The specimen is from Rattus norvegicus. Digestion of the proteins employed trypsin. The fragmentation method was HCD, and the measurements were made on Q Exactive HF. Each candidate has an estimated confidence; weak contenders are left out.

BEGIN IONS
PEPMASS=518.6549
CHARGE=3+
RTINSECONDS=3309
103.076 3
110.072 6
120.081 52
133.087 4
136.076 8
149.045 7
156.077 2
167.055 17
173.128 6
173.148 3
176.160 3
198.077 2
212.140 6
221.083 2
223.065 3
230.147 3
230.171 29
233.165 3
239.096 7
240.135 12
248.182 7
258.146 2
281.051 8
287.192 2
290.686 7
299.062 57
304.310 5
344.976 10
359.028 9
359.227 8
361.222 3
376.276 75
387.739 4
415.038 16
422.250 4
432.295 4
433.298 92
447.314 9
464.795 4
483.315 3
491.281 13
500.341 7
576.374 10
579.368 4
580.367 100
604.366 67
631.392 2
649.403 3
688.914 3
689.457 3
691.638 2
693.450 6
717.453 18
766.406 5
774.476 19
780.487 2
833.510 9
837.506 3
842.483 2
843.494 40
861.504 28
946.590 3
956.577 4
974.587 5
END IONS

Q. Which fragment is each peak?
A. 376.276: y1; 433.298: y2; 580.367: y3; 290.686: y3++; 693.450: y4; 780.487: y5; 837.506: y6; 287.192: b1; 491.281: b3; 604.366: b4; 717.453: b5; 774.476: b6; 861.504: b7; 974.587: b8; 843.494: b7-H2O; 956.577: b8-H2O; 576.374: a4; 689.457: a5; 833.510: a7; 946.590: a8; 240.135: int LGS-H2O; 258.146: int LGS; 120.081: Imm-F; 230.171: whole tag

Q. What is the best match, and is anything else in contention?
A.
  (+229.16)-GFGLLGSIFGK(+229.16)	99%

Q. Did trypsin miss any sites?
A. No missed cleavages.

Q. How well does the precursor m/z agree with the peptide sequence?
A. We calculate m/z 518.6534, so the error is +2.9 ppm.

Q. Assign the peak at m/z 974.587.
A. The ion b8 gives the peak at m/z 974.587; it corresponds to the first 8 residues (GFGLLGSI), charge 1+.